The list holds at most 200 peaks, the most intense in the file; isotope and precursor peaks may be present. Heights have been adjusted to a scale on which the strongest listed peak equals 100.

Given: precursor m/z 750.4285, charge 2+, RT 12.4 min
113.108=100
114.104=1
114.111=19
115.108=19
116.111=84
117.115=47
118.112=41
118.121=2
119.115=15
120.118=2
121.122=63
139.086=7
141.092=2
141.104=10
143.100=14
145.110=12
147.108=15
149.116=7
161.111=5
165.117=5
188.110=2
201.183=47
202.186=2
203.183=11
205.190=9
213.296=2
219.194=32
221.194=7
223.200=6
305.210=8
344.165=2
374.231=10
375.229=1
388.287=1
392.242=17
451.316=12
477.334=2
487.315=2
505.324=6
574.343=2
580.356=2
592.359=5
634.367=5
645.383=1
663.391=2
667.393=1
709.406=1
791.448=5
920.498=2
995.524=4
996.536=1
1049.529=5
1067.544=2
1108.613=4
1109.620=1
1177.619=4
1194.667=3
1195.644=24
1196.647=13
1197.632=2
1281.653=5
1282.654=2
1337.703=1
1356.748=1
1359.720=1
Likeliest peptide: [iTRAQ8plex]-SLSAQEEK[iTRAQ8plex] (near certain)
Elemental formula: C50[13C]14H110N16[15N]2O22
Calculated monoisotopic mass: 1498.8452 Da
Precursor mass error: -1.9 ppm
Bonds covered: 7 of 7
Organism: Acanthochromis polyacanthus
Observed mass: 1498.842 Da
Peak assignments:
- reporter, 113.108
- reporter, 116.111
- reporter, 121.122
- reporter, 117.115
- reporter, 118.112
- reporter, 114.111
- reporter, 115.108
- b1, 392.242
- reporter, 119.115
- y1, 451.316
- intact tag, 305.210
- b2, 505.324
- b3, 592.359
- b7, 1049.529
- b5, 791.448
- y6, 995.524
- y7, 1108.613
- b3-H2O, 574.343
- b6, 920.498
- b4, 663.391
- b2-H2O, 487.315
- reporter, 120.118
- y2, 580.356
- a2, 477.334
- reporter, 118.121
- y3, 709.406
- b4-H2O, 645.383
- y7 M+1, 1109.620
- reporter, 114.104

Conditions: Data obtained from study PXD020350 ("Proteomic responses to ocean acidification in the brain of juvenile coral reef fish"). In terms of species, the sample is from Acanthochromis polyacanthus. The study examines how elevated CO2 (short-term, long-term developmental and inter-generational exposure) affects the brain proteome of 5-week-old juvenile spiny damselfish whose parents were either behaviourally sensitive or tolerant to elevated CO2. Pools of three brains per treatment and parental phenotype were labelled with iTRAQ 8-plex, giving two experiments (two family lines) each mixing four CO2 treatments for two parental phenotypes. Sample conditions: material: whole brain; time: juvenile, 5 weeks old; extract: protein, tryptic peptides, SCX fractionated; mixed channels: control and elevated CO2 (short-term, long-term, inter-generational) for sensitive and tolerant parental phenotypes. Proteins were subjected to digestion with trypsin. Note that the instrument was Q Exactive HF.